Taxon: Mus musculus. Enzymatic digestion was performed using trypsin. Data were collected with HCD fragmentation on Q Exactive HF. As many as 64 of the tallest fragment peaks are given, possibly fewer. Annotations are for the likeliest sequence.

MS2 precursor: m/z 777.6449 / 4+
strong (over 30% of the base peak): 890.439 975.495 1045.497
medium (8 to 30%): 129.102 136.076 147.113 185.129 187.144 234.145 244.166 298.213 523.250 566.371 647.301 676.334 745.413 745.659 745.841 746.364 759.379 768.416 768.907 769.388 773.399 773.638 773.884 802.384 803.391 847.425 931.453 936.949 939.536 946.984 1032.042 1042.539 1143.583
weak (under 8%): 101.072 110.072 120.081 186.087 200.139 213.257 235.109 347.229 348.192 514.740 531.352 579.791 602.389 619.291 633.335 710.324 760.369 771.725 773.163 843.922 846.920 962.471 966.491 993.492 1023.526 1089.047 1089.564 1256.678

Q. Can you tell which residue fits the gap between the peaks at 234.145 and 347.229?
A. The separation is 113.084, consistent with leucine or isoleucine (L/I) at residue mass 113.084.

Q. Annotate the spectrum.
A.
101.07: immonium Q
110.07: immonium H
129.10: y1-H2O
136.08: immonium Y
147.11: y1
185.13: int AL
186.09: int GQ
234.15: y2
235.11: int YA
298.21: int ALL
347.23: y3
514.74: b9-NH3 2+
523.25: b9 2+
531.35: y5
579.79: b10 2+
602.39: y6
647.30: b5
746.36: b6
773.40: parent-NH3 4+
803.39: b7
846.92: y15 2+
847.43: y15 2+ isotope
890.44: y16 2+
931.45: b8
946.98: y17 2+
966.49: y18-H2O 2+
975.50: y18 2+
1023.53: y9
1032.04: y19 2+
1045.50: b9
1089.05: y20 2+

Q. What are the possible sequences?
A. KPEEYVGQNIGLSTCRHTAEEYAALLSK
Match confidence: firm

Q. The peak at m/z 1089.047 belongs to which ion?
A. The peak at m/z 1089.047 comes from y20 2+, that is, the last 20 residues (NIGLSTCRHTAEEYAALLSK), charge 2+.

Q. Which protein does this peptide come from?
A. NmrA-like family domain-containing protein 1 (Nmral1, Q8K2T1), residues 213 to 240.